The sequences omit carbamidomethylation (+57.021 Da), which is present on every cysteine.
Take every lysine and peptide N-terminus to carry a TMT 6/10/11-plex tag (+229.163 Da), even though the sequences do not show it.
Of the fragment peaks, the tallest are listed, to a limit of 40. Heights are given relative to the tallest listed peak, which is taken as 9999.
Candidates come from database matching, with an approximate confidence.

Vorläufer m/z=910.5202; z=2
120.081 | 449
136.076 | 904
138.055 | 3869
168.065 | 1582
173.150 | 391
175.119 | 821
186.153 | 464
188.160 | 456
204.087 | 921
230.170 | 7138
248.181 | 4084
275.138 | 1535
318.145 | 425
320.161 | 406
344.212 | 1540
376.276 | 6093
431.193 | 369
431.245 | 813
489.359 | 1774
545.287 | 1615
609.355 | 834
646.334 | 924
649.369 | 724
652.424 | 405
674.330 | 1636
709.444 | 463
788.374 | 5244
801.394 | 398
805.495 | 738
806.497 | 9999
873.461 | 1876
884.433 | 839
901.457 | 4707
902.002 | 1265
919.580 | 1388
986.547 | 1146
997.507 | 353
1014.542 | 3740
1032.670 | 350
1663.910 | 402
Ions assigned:
| m/z | ion |
|---|---|
| 136.076 | Y immonium |
| 230.170 | whole tag |
| 318.145 | internal PGY |
| 344.212 | b1 |
| 376.276 | y1 |
| 431.245 | b2 |
| 489.359 | y2 |
| 545.287 | b3 |
| 646.334 | a4 |
| 652.424 | y3 |
| 674.330 | b4 |
| 709.444 | y4 |
| 788.374 | b5 |
| 806.497 | y5 |
| 873.461 | a6 |
| 884.433 | b6-NH3 |
| 901.457 | b6 |
| 902.002 | p-NH3 2+ |
| 919.580 | y6 |
| 986.547 | a7 |
| 997.507 | b7-NH3 |
| 1014.542 | b7 |
| 1032.670 | y7 |
Putative peptide: NSNENLLPGYLK
P(correct): 99%
Modifications: only the fixed ones
Elemental formula: C76[13C]8H136N18[15N]2O24
Calculated mass: 1819.0245 Da
Bonds covered: 11 of 11
Source protein: Serine beta-lactamase-like protein LACTB, mitochondrial (LACTB, P83111)
Residues: 425-436
Neutral mass: 1819.026 Da
Order not fixed by the main ion series: none

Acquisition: The sample was obtained from Homo sapiens. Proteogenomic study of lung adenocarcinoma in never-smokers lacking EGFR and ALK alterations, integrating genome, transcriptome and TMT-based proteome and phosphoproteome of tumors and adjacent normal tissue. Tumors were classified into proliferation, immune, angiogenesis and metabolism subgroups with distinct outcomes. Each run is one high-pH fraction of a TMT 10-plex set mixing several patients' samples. Sample details: material: lung tissue; clinical group: never-smoker lung adenocarcinoma without EGFR or ALK alteration; extract: tryptic peptides, high-pH reversed-phase fraction, global proteome; fraction: 1. Proteolytic enzyme: trypsin. The spectra come from Q Exactive, and fragmentation was by HCD.